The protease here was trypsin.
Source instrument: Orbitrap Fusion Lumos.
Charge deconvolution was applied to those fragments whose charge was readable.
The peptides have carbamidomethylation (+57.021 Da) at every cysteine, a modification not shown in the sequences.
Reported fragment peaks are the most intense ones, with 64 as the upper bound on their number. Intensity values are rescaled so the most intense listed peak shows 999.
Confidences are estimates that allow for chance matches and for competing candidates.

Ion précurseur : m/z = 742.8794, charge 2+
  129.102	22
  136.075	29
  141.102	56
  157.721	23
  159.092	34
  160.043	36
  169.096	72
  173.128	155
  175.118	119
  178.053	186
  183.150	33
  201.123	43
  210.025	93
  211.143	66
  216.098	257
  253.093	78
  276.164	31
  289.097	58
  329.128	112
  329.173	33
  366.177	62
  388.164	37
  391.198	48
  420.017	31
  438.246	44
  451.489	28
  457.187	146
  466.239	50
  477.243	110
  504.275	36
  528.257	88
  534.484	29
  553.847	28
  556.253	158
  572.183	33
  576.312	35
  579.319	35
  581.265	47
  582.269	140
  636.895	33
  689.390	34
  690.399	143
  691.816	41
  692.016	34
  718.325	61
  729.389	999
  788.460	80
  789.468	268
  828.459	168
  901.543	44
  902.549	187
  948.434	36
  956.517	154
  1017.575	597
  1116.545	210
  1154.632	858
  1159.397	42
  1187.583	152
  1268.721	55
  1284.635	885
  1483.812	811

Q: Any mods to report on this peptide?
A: No, none to report.

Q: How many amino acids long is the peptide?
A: 13 residues long.

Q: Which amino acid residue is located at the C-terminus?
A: Arginine, i.e. R.

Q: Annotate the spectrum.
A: y1 = 175.118, y3 = 391.198, y4 = 504.275, y6 = 729.389, y7 = 828.459, y8 = 956.517, y9 = 1116.545, y10 = 1187.583, y11 = 1284.635, b2 = 201.123, a2 = 173.128, PAC internal = 329.128, CQV internal = 388.164, PACQ internal = 457.187, PACQV internal = 556.253

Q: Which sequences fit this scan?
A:
* TVPACQVPQLSER, firm

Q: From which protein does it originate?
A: Ribonuclease P protein subunit p38 (Rpp38, Q80UU2), residues 150 to 162.

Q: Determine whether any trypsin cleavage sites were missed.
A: It has none.

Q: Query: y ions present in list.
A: y1, y3, y4, y6, y7, y8, y9, y10 and y11.

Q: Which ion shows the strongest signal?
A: The identity of the m/z 729.389 peak is y6: the last 6 residues (PQLSER), charge 1+.